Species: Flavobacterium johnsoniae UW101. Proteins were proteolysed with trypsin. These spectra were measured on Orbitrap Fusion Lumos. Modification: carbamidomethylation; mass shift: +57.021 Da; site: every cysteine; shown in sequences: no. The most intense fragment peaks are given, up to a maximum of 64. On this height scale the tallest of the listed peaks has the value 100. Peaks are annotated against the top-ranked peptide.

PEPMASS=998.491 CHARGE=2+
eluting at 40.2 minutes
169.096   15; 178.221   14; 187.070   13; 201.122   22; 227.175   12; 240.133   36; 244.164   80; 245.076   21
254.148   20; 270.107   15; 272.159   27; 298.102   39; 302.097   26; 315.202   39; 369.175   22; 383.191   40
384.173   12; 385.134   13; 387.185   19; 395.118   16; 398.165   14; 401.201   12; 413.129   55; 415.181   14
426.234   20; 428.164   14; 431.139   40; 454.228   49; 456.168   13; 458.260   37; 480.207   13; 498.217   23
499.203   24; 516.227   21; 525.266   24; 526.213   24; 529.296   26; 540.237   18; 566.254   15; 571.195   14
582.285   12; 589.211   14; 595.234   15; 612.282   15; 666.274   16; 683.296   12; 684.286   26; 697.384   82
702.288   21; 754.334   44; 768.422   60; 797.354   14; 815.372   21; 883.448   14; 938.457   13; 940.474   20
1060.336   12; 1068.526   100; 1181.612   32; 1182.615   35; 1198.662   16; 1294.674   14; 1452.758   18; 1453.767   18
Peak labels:
169.096  internal AP
187.070  b2
201.122  internal IS
227.175  internal LL
240.133  internal APA
244.164  y2
245.076  internal ED
254.148  internal ISA-18
272.159  internal ISA
298.102  b3-18
302.097  internal GED
315.202  y3
383.191  internal PAAE[Methyl]
387.185  internal DISA
413.129  b4-18
415.181  internal GEDI
431.139  b4
454.228  internal PAAE[Methyl]A
458.260  y4
526.213  b5-18
529.296  y5
684.286  b7-18
697.384  y7
702.288  b7
768.422  y8
815.372  b8
883.448  y9
940.474  y10
1068.526  y12
1181.612  y13
1182.615  y13 iso1
1452.758  y16
1453.767  y16 iso1
Candidate: EGEDISALLAGGDAPAAE[Methyl]APK
Confidence in the match: 90%
Close rivals: none close
PTMs: methylation on E18
Elemental formula: C85H138N22O33
Intensity explained: 68%
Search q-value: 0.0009
Source protein: Dihydrolipoamide acetyltransferase component of pyruvate dehydrogenase complex (Fjoh_1552, A5FJN7)
Location: 79-99
Taxon: Flavobacterium johnsoniae
Residues the ladder does not order: E1-G2, E3-D4, S6-A7, A10-G11, P15-A16, P20-K21